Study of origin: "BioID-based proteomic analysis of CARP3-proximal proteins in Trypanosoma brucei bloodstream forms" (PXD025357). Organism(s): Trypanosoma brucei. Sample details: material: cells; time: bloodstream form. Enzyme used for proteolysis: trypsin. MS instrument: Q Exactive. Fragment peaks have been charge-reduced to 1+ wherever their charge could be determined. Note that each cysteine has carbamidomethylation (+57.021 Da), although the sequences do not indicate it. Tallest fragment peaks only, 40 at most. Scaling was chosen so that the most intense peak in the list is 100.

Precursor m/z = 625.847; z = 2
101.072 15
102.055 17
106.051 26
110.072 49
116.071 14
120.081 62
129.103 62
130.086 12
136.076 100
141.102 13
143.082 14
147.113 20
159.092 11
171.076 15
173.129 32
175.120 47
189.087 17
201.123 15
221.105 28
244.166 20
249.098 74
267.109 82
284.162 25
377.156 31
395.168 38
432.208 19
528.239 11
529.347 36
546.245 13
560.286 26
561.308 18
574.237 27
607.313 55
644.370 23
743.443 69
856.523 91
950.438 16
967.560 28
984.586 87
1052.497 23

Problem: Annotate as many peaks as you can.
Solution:
m/z 101.072: Imm-Q
m/z 102.055: a1
m/z 110.072: Imm-H
m/z 175.120: y1
m/z 249.098: b2-H2O
m/z 267.109: b2
m/z 377.156: b3-H2O
m/z 395.168: b3
m/z 529.347: y4
m/z 607.313: b5
m/z 644.370: y5
m/z 743.443: y6
m/z 856.523: y7
m/z 967.560: y8-NH3
m/z 984.586: y8

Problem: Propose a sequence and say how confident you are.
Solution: {"EHQIVDQLIR": "99%"}

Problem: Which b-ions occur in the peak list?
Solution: b2, b3 and b5.

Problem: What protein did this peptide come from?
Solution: Small ribosomal subunit protein uS5 (Tb10.61.1960, Q388D3), residues 73 to 82.

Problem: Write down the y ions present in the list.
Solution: y1, y4, y5, y6, y7 and y8.